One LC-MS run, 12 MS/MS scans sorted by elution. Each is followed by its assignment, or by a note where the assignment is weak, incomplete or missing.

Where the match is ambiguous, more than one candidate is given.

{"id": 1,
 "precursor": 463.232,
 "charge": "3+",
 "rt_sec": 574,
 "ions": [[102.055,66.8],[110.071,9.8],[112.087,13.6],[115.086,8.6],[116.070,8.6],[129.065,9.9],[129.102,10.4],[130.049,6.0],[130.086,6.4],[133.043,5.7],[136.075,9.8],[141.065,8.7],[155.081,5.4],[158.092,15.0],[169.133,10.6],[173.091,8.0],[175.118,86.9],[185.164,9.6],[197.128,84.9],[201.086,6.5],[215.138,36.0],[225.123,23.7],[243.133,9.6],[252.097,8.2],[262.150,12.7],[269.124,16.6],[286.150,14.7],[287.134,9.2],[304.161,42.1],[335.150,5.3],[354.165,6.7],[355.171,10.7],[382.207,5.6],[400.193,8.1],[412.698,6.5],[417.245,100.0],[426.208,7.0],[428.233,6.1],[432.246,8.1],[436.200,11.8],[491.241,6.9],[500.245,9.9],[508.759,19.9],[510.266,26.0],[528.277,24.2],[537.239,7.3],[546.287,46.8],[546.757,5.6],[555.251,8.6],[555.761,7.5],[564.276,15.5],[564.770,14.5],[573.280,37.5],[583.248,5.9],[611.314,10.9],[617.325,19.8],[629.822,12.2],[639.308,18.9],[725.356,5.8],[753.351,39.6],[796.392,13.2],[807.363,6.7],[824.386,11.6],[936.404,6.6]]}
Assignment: Q(deam)LERENAELER
Conf.: confident, 99%
Share of listed intensity explained: 67%
Explained peaks: y(1) = 175.118, y(2) = 304.161, y(3) = 417.245, y(4) = 546.287, y(5) = 617.325, y(8)^2 = 508.759, y(9)^2 = 573.280, y(10)^2 = 629.822, b(2) = 243.133, b(4) = 528.277, y(1)-NH3 = 158.092, y(2)-H2O = 286.150, y(2)-NH3 = 287.134, y(8)-NH3^2 = 500.245, y(9)-H2O^2 = 564.276, y(9)-NH3^2 = 564.770, b(2)-H2O = 225.123, b(3)-H2O = 354.165, b(4)-H2O = 510.266, b(5)-H2O = 639.308, b(6)-H2O = 753.351, b(7)-H2O = 824.386, b(7)-H2O^2 = 412.698, a(1) = 102.055, a(2) = 215.138, internal-AE-CO = 173.091, internal-AE = 201.086, internal-REN = 400.193, imm(R-NH3) = 112.087

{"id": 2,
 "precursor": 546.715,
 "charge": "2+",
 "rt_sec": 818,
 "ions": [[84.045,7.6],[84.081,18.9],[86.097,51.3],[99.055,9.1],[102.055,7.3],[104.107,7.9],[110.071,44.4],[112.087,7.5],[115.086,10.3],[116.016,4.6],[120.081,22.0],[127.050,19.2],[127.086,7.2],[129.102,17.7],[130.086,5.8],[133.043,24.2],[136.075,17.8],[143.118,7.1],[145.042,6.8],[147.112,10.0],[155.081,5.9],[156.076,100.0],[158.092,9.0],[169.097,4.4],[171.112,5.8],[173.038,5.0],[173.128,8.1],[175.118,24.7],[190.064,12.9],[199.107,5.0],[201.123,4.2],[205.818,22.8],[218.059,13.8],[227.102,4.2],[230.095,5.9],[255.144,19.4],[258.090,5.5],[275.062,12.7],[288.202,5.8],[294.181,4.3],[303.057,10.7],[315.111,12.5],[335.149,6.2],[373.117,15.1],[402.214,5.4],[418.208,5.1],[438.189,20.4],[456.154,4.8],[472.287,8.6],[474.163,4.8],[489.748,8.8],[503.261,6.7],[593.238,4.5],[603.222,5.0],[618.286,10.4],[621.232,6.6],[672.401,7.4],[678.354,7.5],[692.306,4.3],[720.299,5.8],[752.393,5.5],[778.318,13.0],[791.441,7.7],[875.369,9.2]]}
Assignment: C(cam)GPC(cam)N(deam)TFVH
Conf.: confident, 99%
Share of listed intensity explained: 47%
Explained peaks: y(1) = 156.076, y(2) = 255.144, y(3) = 402.214, y(4) = 503.261, y(5) = 618.286, y(6) = 778.318, y(7) = 875.369, y(7)^2 = 438.189, b(2) = 218.059, b(3) = 315.111, a(1) = 133.043, a(2) = 190.064, internal-GP-CO = 127.086, internal-GP = 155.081, internal-PC(cam)-CO = 230.095, internal-PC(cam) = 258.090, internal-PC(cam)N(deam) = 373.117, internal-PC(cam)N(deam)T = 474.163, internal-PC(cam)N(deam)TF = 621.232, internal-PC(cam)N(deam)TFV = 720.299, imm(H) = 110.071, imm(F) = 120.081

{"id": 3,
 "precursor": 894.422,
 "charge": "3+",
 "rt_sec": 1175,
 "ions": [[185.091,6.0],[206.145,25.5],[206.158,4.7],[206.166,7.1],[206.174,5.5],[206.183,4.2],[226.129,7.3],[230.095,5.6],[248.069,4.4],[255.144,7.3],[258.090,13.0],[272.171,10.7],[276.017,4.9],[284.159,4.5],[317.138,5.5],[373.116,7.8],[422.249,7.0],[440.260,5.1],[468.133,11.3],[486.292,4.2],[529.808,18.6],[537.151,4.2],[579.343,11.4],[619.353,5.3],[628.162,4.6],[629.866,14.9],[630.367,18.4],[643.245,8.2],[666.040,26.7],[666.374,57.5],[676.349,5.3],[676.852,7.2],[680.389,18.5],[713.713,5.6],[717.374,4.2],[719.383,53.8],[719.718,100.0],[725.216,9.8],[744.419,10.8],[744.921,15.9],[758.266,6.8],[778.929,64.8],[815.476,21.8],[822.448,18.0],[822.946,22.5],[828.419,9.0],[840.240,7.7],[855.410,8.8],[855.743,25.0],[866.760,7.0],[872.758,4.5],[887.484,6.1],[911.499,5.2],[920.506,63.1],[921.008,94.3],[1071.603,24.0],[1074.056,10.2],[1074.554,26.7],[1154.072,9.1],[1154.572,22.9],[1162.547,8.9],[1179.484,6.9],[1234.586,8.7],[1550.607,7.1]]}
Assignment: DPC(cam)C(cam)C(cam)RPVSC(cam)QTVSRPVTFVPR via the M+3 peak
Conf.: fairly confident, 85%
Close rivals: another sequence or form - doubtful, 15%
Share of listed intensity explained: 12%
Explained peaks: y(2) = 272.171, y(5) = 619.353, y(7) = 815.476, y(8)^2 = 486.292, y(9)^2 = 529.808, y(10)^2 = 579.343, y(11)^2 = 629.866, b(3) = 373.116, y(2)-NH3 = 255.144, a(2) = 185.091, y(11)^2 isotope = 630.367

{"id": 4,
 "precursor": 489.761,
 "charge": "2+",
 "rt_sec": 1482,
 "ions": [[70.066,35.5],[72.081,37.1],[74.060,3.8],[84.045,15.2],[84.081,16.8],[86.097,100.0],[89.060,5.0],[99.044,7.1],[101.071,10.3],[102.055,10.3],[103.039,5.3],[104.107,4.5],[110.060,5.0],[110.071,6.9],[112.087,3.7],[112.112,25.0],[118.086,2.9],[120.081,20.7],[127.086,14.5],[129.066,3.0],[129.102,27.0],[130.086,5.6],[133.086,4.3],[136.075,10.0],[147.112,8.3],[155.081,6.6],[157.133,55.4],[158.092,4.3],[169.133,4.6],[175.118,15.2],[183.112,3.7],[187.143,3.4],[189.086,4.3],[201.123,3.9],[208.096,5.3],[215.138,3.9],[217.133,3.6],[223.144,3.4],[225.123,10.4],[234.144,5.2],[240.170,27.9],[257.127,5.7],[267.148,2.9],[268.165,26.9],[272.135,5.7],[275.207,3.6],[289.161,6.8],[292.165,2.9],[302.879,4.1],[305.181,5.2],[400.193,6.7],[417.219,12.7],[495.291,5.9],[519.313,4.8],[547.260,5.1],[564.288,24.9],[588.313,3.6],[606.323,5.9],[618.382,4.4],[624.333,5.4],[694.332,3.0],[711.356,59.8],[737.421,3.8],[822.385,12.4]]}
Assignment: (+26)-LQFFQNR
Conf.: fairly confident, 90%
Share of listed intensity explained: 50%
Explained peaks: y(1) = 175.118, y(2) = 289.161, y(3) = 417.219, y(4) = 564.288, y(5) = 711.356, b(2) = 268.165, y(1)-NH3 = 158.092, y(2)-NH3 = 272.135, y(3)-NH3 = 400.193, y(4)-NH3 = 547.260, y(5)-NH3 = 694.332, y(6)-NH3 = 822.385, a(1) = 112.112, a(2) = 240.170, imm(Q-NH3) = 84.045, imm(L/I) = 86.097, imm(Q) = 101.071, imm(R-NH3) = 112.087, imm(F) = 120.081

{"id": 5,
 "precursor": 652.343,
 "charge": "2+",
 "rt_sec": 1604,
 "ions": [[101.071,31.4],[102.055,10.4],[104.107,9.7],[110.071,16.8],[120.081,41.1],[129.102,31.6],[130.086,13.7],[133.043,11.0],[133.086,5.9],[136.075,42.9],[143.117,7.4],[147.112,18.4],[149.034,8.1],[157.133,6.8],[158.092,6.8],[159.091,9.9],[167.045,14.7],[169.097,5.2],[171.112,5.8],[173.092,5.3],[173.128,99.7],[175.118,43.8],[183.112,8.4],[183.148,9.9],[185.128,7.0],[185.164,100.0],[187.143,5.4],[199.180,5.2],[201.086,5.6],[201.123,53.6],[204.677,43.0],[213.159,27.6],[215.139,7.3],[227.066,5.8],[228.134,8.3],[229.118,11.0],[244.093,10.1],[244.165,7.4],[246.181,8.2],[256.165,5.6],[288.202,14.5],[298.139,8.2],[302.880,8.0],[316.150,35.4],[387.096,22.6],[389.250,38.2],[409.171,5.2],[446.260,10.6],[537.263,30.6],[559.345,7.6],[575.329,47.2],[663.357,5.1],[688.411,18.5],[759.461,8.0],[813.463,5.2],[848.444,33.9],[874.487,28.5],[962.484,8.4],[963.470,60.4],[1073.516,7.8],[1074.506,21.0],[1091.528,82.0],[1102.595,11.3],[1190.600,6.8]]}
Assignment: LVQN(deam)C(cam)LWTLR
Conf.: fairly confident, 95%
Close rivals: LVQ(deam)NC(cam)LWTLR - doubtful, 5%
Share of listed intensity explained: 48%
Explained peaks for the leading candidate: y(1) = 175.118, y(2) = 288.202, y(3) = 389.250, y(4) = 575.329, y(5) = 688.411, y(6) = 848.444, y(7) = 963.470, y(8) = 1091.528, y(9) = 1190.600, b(2) = 213.159, y(1)-NH3 = 158.092, y(8)-H2O = 1073.516, y(8)-NH3 = 1074.506, y(8)-H2O^2 = 537.263, a(2) = 185.164, internal-TL-CO = 187.143, internal-TL = 215.139, internal-VQ = 228.134, internal-QN(deam) = 244.093, imm(Q) = 101.071, imm(C(cam)) = 133.043, imm(W) = 159.091

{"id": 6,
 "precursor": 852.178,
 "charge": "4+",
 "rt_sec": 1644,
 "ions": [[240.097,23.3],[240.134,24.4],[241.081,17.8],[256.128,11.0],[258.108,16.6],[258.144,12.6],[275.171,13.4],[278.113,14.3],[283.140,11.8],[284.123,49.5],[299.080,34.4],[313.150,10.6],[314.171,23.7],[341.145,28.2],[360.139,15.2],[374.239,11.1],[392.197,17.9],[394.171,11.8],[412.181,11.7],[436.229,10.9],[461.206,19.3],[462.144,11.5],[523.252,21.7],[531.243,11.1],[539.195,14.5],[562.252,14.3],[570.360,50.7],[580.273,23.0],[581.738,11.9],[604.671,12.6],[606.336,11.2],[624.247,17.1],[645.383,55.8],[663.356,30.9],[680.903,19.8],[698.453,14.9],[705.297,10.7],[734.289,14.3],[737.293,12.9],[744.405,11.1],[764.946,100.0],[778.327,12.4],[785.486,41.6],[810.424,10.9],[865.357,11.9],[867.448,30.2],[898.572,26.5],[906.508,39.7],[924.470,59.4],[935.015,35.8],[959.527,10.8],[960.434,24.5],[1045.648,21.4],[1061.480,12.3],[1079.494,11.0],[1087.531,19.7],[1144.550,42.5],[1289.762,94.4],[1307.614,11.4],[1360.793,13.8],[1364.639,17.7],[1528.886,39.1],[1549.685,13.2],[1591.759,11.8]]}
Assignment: DVVM(ox)TDTSITEEQAGPGEPAAPFFISKPVVQK via the M+1 peak
Conf.: confident, 98%
Share of listed intensity explained: 64% | Protein match: Titin (Ttn, A2ASS6) | Taxon: Mus musculus
Explained peaks: y(2) = 275.171, y(3) = 374.239, y(5) = 570.360, y(6) = 698.453, y(7) = 785.486, y(8) = 898.572, y(9) = 1045.648, y(11) = 1289.762, y(11)^2 = 645.383, y(12) = 1360.793, y(12)^2 = 680.903, y(14) = 1528.886, y(14)^2 = 764.946, y(17)^2 = 906.508, y(17)^3 = 604.671, y(18)^2 = 935.015, b(3) = 314.171, b(4) = 461.206, b(5) = 562.252, b(7) = 778.327, b(8) = 865.357, b(10) = 1079.494, y(2)-NH3 = 258.144, b(9)-H2O = 960.434, b(10)-H2O = 1061.480, internal-EQ-H2O = 240.097, internal-PAA = 240.134, internal-EQ = 258.108, internal-AGPG = 283.140, internal-PGE = 284.123, internal-GPGE = 341.145, internal-TEE = 360.139, internal-PFF = 392.197, internal-PGEPAA = 523.252

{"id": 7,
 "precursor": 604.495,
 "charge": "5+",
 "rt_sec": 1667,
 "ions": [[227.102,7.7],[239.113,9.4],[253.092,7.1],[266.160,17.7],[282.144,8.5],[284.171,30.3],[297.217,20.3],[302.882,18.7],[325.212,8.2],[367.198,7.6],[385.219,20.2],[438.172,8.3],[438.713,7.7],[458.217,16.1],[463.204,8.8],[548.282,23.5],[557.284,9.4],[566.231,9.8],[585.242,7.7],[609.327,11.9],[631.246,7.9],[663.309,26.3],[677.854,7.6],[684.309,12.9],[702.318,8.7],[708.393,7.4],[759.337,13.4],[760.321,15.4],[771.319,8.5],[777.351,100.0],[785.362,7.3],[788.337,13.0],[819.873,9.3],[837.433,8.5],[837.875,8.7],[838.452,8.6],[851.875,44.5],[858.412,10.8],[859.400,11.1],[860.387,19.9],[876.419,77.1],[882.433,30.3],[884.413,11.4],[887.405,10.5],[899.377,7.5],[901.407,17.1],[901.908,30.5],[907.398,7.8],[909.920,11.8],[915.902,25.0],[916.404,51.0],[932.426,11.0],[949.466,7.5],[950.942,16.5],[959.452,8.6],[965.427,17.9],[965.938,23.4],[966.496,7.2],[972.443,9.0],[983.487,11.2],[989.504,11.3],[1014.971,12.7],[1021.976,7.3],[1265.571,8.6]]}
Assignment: VVGRPM(ox)PETFWFHN(deam)GQQIVNDYTHK via the M+1 peak
Conf.: fairly confident, 85%
Close rivals: another sequence or form - doubtful, 15%
Share of listed intensity explained: 43% | Protein match: Titin (Ttn, A2ASS6) | Taxon: Mus musculus
Explained peaks: y(2) = 284.171, y(3) = 385.219, y(4) = 548.282, y(5) = 663.309, y(6) = 777.351, y(7) = 876.419, y(7)^2 = 438.713, y(8) = 989.504, b(9) = 983.487, b(16)^2 = 950.942, b(17)^2 = 1014.971, y(2)-H2O = 266.160, y(6)-H2O = 759.337, y(6)-NH3 = 760.321, y(7)-NH3 = 859.400, internal-PE = 227.102, internal-TH = 239.113, internal-HN(deam) = 253.092, internal-HN(deam)GQ = 438.172, internal-GRPM(ox) = 458.217

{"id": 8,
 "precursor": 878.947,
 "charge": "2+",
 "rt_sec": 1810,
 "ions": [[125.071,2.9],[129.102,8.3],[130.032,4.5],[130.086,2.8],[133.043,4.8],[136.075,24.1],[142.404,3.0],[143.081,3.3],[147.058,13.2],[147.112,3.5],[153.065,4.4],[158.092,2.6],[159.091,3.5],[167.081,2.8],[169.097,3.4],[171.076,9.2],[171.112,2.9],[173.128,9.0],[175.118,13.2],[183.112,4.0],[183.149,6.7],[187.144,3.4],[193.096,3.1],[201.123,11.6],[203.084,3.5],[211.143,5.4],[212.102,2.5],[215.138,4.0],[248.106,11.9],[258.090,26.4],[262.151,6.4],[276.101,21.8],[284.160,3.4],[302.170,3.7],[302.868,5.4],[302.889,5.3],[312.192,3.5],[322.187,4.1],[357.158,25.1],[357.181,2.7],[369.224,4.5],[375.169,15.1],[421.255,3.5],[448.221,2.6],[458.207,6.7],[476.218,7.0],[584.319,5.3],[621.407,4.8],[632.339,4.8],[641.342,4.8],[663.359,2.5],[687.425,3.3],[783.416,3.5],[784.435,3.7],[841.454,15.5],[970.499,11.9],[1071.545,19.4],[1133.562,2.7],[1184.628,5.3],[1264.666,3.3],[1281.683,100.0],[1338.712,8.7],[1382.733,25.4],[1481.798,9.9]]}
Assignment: C(pam)TVTPLTEGSLYVFR
Conf.: leaning, 75%
Close rivals: another sequence or form - doubtful, 25%
Explained peaks: y(1) = 175.118, y(2) = 322.187, y(3) = 421.255, y(4) = 584.319, y(6) = 784.435, y(7) = 841.454, y(8) = 970.499, y(9) = 1071.545, y(10) = 1184.628, y(11) = 1281.683, y(11)^2 = 641.342, y(12) = 1382.733, y(13) = 1481.798, b(2) = 276.101, b(3) = 375.169, b(4) = 476.218, y(1)-NH3 = 158.092, y(11)-NH3 = 1264.666, y(11)-H2O^2 = 632.339, y(14)-NH3^2 = 783.416, b(2)-H2O = 258.090, b(3)-H2O = 357.158, b(4)-H2O = 458.207, a(1) = 147.058, a(2) = 248.106, a(4) = 448.221, internal-TV-CO = 173.128, internal-TV-H2O = 183.112, internal-PL-CO = 183.149, internal-LT-CO = 187.144, internal-TV = 201.123, internal-PL = 211.143, internal-LT = 215.138, internal-TVT-H2O = 284.160, internal-TVT = 302.170, internal-TPL = 312.192, imm(Y) = 136.075

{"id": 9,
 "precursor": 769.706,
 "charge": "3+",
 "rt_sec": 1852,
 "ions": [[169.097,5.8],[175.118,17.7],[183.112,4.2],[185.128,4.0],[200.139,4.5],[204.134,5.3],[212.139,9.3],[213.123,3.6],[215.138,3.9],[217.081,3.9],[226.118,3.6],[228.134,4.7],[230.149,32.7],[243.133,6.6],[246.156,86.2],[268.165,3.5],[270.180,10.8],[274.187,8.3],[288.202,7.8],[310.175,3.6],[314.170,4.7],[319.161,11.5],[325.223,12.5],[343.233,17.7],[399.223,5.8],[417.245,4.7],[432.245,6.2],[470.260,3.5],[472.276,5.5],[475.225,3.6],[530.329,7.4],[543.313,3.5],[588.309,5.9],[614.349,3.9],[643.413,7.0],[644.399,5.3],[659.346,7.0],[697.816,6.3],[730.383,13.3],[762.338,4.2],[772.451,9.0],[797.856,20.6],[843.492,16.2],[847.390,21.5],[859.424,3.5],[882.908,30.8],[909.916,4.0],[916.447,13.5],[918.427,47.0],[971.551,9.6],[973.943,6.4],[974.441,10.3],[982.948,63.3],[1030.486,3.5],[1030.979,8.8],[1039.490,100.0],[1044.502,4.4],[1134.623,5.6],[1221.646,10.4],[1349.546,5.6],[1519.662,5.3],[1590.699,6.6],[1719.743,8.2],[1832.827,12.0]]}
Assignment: TKLEAAVAEAEQQGEAALNDAR with a sodium ion in place of a proton (+21.982 Da) (unlocalised)
Conf.: fairly confident, 90%
Explained peaks: y(1) = 175.118, y(2) = 246.156, y(4) = 475.225, y(5) = 588.309, y(6) = 659.346, y(7) = 730.383, y(8) = 859.424, y(9) = 916.447, y(10) = 1044.502, y(13)^2 = 697.816, y(14)^2 = 762.338, y(15)^2 = 797.856, y(16)^2 = 847.390, y(17)^2 = 882.908, y(18)^2 = 918.427, y(19)^2 = 982.948, y(20)^2 = 1039.490, b(2) = 230.149, b(3) = 343.233, b(4) = 472.276, b(5) = 543.313, b(6) = 614.349, y(18)-NH3^2 = 909.916, y(19)-H2O^2 = 973.943, y(19)-NH3^2 = 974.441, y(20)-H2O^2 = 1030.486, y(20)-NH3^2 = 1030.979, b(2)-H2O = 212.139, b(2)-NH3 = 213.123, b(3)-H2O = 325.223, internal-AL = 185.128, internal-LN-CO = 200.139, internal-LE-CO = 215.138, internal-LN = 228.134, internal-LE = 243.133, internal-LEA = 314.170

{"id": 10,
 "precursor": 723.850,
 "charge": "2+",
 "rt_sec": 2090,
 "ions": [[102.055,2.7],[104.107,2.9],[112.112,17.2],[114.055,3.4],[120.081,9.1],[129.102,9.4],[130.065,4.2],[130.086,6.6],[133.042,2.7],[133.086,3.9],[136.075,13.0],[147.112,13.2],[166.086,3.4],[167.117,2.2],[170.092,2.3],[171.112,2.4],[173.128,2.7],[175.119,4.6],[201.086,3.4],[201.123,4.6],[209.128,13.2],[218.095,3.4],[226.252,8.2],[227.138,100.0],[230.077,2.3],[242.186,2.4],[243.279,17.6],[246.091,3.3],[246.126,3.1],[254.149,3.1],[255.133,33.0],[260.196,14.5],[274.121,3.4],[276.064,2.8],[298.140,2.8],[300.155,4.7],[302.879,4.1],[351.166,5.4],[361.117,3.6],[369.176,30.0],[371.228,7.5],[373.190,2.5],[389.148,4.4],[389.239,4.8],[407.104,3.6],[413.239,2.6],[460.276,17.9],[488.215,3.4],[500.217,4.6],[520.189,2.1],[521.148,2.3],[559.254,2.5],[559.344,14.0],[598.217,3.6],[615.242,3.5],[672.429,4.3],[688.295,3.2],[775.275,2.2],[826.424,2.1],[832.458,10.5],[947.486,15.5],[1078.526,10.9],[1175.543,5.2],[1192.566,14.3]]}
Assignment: (+26)-DLNMDC(cam)IVAEIK
Conf.: leaning, 80%
Close rivals: another sequence or form - doubtful, 20%
Explained peaks: y(1) = 147.112, y(2) = 260.196, y(3) = 389.239, y(4) = 460.276, y(5) = 559.344, y(6) = 672.429, y(7) = 832.458, y(8) = 947.486, y(9) = 1078.526, y(10) = 1192.566, b(2) = 255.133, b(3) = 369.176, b(4) = 500.217, b(5) = 615.242, b(6) = 775.275, y(1)-H2O = 129.102, y(1)-NH3 = 130.086, y(2)-H2O = 242.186, y(3)-H2O = 371.228, y(10)-NH3 = 1175.543, b(3)-H2O = 351.166, b(5)-NH3 = 598.217, a(1) = 114.055, a(2) = 227.138, internal-VA = 171.112, internal-AE = 201.086, internal-NM-CO = 218.095, internal-NM = 246.091, internal-C(cam)I-CO = 246.126, internal-C(cam)I = 274.121, internal-DC(cam) = 276.064, internal-VAE = 300.155, internal-NMD = 361.117, internal-C(cam)IV = 373.190, internal-DC(cam)I = 389.148, internal-MDC(cam) = 407.104, internal-IVAE = 413.239, internal-DC(cam)IV = 488.215, internal-MDC(cam)I = 520.189, internal-NMDC(cam) = 521.148, imm(E) = 102.055, imm(C(cam)) = 133.042

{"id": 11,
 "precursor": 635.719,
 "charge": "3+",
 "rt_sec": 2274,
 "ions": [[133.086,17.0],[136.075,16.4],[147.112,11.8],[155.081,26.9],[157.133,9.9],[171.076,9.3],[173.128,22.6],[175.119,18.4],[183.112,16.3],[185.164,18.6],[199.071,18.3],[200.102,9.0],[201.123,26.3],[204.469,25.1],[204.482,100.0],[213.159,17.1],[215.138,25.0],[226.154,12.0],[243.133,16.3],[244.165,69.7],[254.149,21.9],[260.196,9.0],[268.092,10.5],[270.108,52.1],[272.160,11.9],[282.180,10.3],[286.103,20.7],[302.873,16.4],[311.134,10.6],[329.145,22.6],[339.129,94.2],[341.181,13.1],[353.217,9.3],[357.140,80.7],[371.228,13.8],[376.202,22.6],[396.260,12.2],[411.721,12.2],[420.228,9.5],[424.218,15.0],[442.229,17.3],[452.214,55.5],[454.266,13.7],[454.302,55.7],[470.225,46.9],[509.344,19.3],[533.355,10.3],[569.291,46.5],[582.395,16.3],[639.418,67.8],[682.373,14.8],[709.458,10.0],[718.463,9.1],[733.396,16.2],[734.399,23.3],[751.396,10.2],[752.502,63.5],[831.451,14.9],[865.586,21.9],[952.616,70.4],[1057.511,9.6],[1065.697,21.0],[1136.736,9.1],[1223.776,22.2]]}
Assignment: (+26)-AGDSIVLSAISILGKPLPK
Conf.: fairly confident, 90%
Share of listed intensity explained: 68% | Protein match: Titin (Ttn, A2ASS6) | Taxon: Mus musculus
Explained peaks: y(1) = 147.112, y(2) = 244.165, y(4) = 454.302, y(5) = 582.395, y(6) = 639.418, y(7) = 752.502, y(8) = 865.586, y(9) = 952.616, y(10) = 1065.697, y(10)^2 = 533.355, y(11) = 1136.736, y(12) = 1223.776, y(14)^2 = 718.463, b(2) = 155.081, b(3) = 270.108, b(4) = 357.140, b(5) = 470.225, b(6) = 569.291, b(7) = 682.373, y(2)-H2O = 226.154, y(14)-H2O^2 = 709.458, b(4)-H2O = 339.129, b(5)-H2O = 452.214, b(8)-H2O = 751.396, a(4) = 329.145, a(5) = 442.229, internal-SI-CO = 173.128, internal-SI-H2O = 183.112, internal-IV-CO = 185.164, internal-SI = 201.123, internal-IV = 213.159, internal-LSA-H2O = 254.149, internal-LSA = 272.160, internal-VLSA = 371.228, internal-LGKP = 396.260

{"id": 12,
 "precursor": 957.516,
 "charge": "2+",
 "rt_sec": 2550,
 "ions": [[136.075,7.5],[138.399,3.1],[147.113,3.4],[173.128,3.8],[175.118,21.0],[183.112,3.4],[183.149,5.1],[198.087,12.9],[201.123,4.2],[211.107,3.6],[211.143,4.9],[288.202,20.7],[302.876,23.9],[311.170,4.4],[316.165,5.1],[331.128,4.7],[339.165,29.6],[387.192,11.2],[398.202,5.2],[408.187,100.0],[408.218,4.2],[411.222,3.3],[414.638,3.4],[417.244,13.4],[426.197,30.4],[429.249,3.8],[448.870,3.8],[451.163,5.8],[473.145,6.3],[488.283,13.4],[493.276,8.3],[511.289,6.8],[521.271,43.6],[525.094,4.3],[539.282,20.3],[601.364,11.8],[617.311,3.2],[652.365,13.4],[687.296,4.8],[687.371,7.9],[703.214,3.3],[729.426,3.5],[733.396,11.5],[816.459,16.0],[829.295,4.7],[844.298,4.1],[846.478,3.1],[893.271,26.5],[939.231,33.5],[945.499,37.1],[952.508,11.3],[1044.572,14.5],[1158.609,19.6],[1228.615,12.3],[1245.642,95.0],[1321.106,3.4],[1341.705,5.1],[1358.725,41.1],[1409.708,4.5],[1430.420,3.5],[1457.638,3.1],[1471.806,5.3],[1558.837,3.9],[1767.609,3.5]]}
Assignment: QVQSLISNVESQLAEIR
Conf.: confident, 99%
Share of listed intensity explained: 53%
Explained peaks: y(1) = 175.118, y(2) = 288.202, y(3) = 417.244, y(4) = 488.283, y(5) = 601.364, y(6) = 729.426, y(7) = 816.459, y(8) = 945.499, y(9) = 1044.572, y(10) = 1158.609, y(11) = 1245.642, y(12) = 1358.725, y(13) = 1471.806, y(14) = 1558.837, y(11)-NH3 = 1228.615, y(12)-NH3 = 1341.705, b(2)-NH3 = 211.107, b(3)-NH3 = 339.165, b(4)-NH3 = 426.197, b(5)-NH3 = 539.282, b(6)-NH3 = 652.365, b(9)-NH3 = 952.508, b(13)-NH3 = 1409.708, internal-SL-CO = 173.128, internal-SL-H2O = 183.112, internal-SL = 201.123

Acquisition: Sampled organism(s): Mus musculus. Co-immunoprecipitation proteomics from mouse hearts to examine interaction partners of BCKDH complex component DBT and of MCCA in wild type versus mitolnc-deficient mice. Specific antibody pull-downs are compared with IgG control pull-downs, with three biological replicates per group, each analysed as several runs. Sample conditions: treatment: anti-MCCA antibody pull-down. The protease here was trypsin. Instrument and fragmentation method: Q Exactive, HCD.